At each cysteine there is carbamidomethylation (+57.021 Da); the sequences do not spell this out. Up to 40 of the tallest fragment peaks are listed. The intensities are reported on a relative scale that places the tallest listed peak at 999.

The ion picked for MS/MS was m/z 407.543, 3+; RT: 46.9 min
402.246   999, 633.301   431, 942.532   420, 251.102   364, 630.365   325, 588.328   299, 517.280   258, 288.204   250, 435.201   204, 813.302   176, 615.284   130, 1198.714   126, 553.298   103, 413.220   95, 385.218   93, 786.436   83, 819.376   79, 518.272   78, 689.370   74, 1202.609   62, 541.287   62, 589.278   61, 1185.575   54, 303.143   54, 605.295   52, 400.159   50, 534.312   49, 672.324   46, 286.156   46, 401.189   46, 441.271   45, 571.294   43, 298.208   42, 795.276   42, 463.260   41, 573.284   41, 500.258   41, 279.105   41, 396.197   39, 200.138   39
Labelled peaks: 288.20 [y2], 402.25 [y3], 588.33 [y4], 689.37 [y5], 786.44 [y6], 942.53 [y7], 553.30 [y8++], 435.20 [b3], 633.30 [b5], 819.38 [b6], 385.22 [y3-NH3], 571.29 [y4-NH3], 286.16 [y4-NH3++], 463.26 [y7-NH3++], 615.28 [b5-H2O], 401.19 [b6-H2O++], 251.10 [a2], 518.27 [int(YRPT)], 541.29 [int(RPTW)]
Call: DYRPTWNLR (confident)
Molecular formula: C55H81N17O15; Bonds covered: 7 of 8

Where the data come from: The sample was taken from Oncorhynchus mykiss. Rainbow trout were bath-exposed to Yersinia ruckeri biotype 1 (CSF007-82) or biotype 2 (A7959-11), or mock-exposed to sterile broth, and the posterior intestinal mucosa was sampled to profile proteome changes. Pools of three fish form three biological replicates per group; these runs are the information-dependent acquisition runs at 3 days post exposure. Sample conditions: material: posterior intestinal mucosa; treatment: Yersinia ruckeri biotype 1 (CSF007-82) bath exposure; time: 3 days post exposure; extract: FASP tryptic digest. Enzyme: trypsin. Measured on TripleTOF 5600.